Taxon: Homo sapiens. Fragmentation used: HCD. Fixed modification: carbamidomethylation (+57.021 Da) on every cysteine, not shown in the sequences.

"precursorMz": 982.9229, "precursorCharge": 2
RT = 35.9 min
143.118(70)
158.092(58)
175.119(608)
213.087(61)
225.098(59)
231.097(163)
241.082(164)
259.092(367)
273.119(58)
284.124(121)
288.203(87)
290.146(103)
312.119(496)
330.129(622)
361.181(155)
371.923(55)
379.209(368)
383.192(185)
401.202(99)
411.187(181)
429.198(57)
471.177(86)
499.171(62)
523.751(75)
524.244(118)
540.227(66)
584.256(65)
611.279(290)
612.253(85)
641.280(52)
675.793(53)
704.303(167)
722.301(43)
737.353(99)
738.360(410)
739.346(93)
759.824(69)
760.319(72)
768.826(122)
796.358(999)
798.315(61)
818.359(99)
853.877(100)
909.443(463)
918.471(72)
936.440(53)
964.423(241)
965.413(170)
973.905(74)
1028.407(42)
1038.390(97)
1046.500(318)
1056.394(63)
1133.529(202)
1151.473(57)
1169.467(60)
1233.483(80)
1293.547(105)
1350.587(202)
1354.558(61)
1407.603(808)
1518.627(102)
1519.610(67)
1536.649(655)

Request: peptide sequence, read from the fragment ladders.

Neutral mass 1963.831 Da (precursor m/z 982.9229, 2+).

The y series goes from the C-terminus, and its starting value is water plus a proton (19.018):
y1 175.119: +156.101 = R
y2 290.146: +115.027 = D
y3 361.181: +71.035 = A
y4 524.244: +163.063 = Y
y5 611.279: +87.035 = S
y6 739.346: +128.067 = Q
y7 796.358: +57.012 = G
y8 909.443: +113.085 = L/I
y9 1046.500: +137.057 = H
y10 1133.529: +87.029 = S
y11 1293.547: +160.018 = C(+57.02)
y12 1350.587: +57.040 = G
y13 1407.603: +57.016 = G
y14 1536.649: +129.046 = E
Last y -> MH+ (whole peptide): 428.19 = an open gap

b series read N-terminus first; origin at a proton (1.007):
b2 259.092: +258.085 = a gap consistent with E + E
b3 330.129: +71.037 = A
b4 429.198: +99.069 = V
b(n) 1056.394: +627.196 = an open gap
b(n) 1354.558: +298.164 = an open gap

Putting the steps together: [258.085 Da]AVEGGCSHLGQSYADR. This is not a full sequence. Each L may be isoleucine.

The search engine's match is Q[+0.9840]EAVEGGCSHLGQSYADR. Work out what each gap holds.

- Q[+0.9840]E: calculated 258.085, observed 258.085
Calculated mass 1963.833 Da; observed 1963.831 Da.

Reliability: 99%
Peak annotations:
- 158.09: y1-NH3
- 175.12: y1
- 225.10: int(SH)
- 231.10: a2
- 241.08: b2-H2O
- 259.09: b2
- 273.12: y2-NH3
- 290.15: y2
- 312.12: b3-H2O
- 330.13: b3
- 361.18: y3
- 401.20: a4
- 411.19: b4-H2O
- 429.20: b4
- 523.75: y9^2
- 524.24: y4
- 540.23: b5-H2O
- 611.28: y5
- 675.79: y12^2
- 704.30: y13^2
- 722.30: y6-NH3
- 739.35: y6
- 759.82: y14-H2O^2
- 760.32: y14-NH3^2
- 768.83: y14^2
- 796.36: y7
- 818.36: y15^2
- 853.88: y16^2
- 909.44: y8
- 973.91: p-H2O^2
- 1028.41: a10
- 1038.39: b10-H2O
- 1046.50: y9
- 1056.39: b10
- 1133.53: y10
- 1151.47: b11-H2O
- 1293.55: y11
- 1350.59: y12
- 1354.56: b13
- 1407.60: y13
- 1518.63: y14-H2O
- 1519.61: y14-NH3
- 1536.65: y14